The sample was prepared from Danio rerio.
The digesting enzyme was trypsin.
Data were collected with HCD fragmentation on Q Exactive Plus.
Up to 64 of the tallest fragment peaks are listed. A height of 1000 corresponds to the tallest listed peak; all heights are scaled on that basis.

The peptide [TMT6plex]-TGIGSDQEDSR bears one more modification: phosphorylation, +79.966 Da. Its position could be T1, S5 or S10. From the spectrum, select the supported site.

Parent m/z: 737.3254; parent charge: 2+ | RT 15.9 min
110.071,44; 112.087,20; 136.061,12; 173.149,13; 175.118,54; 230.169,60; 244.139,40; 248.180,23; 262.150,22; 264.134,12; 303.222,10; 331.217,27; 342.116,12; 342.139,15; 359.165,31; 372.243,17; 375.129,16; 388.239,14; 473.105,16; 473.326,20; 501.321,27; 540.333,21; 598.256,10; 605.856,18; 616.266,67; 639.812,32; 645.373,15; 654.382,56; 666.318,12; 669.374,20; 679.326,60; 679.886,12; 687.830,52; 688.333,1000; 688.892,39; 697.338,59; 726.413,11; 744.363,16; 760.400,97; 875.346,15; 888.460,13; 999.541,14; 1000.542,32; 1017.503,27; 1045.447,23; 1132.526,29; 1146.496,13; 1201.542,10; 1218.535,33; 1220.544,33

Agreement with b6+ at 760.400, b8+ at 1017.503 and b9+ at 1132.526 is found for S10 but not for S5. Modification at S10 explains b1+ at 331.217, b6+ at 760.400 and b9+ at 1132.526; modification at T1 does not. The modification is on S10: [TMT6plex]-TGIGSDQEDS[Phospho]R.

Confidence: 99%
Labelled peaks:
112.09	immonium R-NH3
175.12	y1+
230.17	intact tag
244.14	y2-H3PO4+
303.22	a1+
331.22	b1+
342.12	y2+
359.17	y3-H3PO4+
388.24	b2+
473.33	a3+
501.32	b3+
540.33	b4-H2O+
616.27	y5-H3PO4+
645.37	b5+
688.33	precursor-H3PO4++
760.40	b6+
875.35	y8-H3PO4+
888.46	b7+
1017.50	b8+
1045.45	y10-H3PO4+
1132.53	b9+
1201.54	b10-H3PO4+